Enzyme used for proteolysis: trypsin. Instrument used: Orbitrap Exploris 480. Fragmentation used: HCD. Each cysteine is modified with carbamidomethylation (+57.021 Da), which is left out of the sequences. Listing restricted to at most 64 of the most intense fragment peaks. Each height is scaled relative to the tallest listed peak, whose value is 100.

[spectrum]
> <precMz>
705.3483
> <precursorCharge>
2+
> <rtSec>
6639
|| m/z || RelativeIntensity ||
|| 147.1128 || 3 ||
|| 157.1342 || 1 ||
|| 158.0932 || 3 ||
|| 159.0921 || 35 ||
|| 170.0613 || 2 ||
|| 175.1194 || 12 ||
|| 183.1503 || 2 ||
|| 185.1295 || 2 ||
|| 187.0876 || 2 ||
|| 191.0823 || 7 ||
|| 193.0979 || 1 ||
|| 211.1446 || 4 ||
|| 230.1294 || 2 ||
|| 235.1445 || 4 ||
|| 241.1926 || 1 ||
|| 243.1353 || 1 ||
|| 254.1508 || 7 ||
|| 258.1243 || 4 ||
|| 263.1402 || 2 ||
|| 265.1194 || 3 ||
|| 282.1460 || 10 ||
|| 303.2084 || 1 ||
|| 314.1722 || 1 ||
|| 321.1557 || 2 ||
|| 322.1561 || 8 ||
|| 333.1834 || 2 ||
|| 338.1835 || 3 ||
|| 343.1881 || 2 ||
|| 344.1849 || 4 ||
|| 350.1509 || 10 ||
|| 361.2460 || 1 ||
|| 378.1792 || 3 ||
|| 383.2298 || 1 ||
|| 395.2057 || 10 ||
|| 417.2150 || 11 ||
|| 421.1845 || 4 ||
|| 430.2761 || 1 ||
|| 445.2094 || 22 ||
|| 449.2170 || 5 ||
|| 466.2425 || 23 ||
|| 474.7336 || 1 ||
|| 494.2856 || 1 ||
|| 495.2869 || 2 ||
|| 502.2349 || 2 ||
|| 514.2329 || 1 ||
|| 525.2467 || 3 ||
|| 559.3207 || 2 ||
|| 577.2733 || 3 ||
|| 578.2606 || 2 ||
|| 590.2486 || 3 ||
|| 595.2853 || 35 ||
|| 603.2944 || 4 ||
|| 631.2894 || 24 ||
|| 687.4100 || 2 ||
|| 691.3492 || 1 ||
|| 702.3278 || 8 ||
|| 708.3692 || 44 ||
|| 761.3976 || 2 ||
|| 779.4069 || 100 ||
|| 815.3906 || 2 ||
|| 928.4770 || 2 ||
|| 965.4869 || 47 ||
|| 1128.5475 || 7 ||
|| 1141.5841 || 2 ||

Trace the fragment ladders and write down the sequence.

Precursor neutral mass is 1408.682 Da (m/z 705.3483, charge state 2+).

From a start of water plus a proton (19.018), the y ions read from the C-terminal end:
y1 175.1194: +156.1016 = R
y2 338.1835: +163.0641 = Y
y3 395.2057: +57.0222 = G
y4 466.2425: +71.0368 = A
y5 595.2853: +129.0428 = E
y6 708.3692: +113.0839 = L/I
y7 779.4069: +71.0377 = A
y8 965.4869: +186.0800 = W
y9 1128.5475: +163.0606 = Y
Beyond the last y ion, up to the whole peptide (MH+): 281.14 = a gap, not read here

b-ion series, N-terminus onward, starting at 1.007 (a proton):
b(n) 282.1460: +281.1387 = a gap, not read here
b(n) 445.2094: +163.0634 = Y
b(n) 631.2894: +186.0800 = W
b(n) 702.3278: +71.0384 = A

What the steps support is (281.1387 Da)YWALEAGYR; they leave the rest open. L stands for leucine or isoleucine, which have the same mass.

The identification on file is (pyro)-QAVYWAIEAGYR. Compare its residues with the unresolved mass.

281.1387: (pyro)-QAV, 281.138 by calculation
Calculated mass 1408.678 Da; observed 1408.682 Da.

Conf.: 0.99
Ion assignments: 779.4069: y7, 965.4869: y8, 708.3692: y6, 159.0921: Imm-W, 595.2853: y5, 631.2894: b5, 466.2425: y4, 445.2094: b4, 175.1194: y1, 417.2150: a4, 282.1460: b3, 395.2057: y3, 350.1509: int YW, 322.1561: int YW-CO, 702.3278: b6, 1128.5475: y9, 254.1508: a3, 449.2170: y4-NH3, 603.2944: a5, 258.1243: int WA, 235.1445: int VY-CO, 158.0932: y1-NH3, 577.2733: y5-H2O, 338.1835: y2, 378.1792: y3-NH3, 265.1194: b3-NH3, 321.1557: y2-NH3, 578.2606: y5-NH3, 761.3976: y7-H2O, 230.1294: int WA-CO, 185.1295: int AI, 263.1402: int VY, 243.1353: int IE, 474.7336: y8-NH3++, 691.3492: y6-NH3, 157.1342: int AI-CO, 314.1722: int AIE